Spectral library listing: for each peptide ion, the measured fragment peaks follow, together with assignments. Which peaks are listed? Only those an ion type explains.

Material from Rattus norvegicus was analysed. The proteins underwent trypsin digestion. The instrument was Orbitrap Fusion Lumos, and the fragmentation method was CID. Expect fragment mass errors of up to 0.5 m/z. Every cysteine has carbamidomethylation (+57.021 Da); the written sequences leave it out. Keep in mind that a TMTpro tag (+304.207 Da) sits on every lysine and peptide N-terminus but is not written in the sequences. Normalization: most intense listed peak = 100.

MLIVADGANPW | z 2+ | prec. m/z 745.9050
302.2 79 y2
416.2 14 y3
642.3 6 y6-NH3
659.3 21 y6
662.4 9 b3
730.4 15 y7
737.9 100 p-NH3 2+
761.5 17 b4
832.5 25 b5
947.5 6 b6
1075.6 14 b8
1189.6 50 b9
Probability: 99%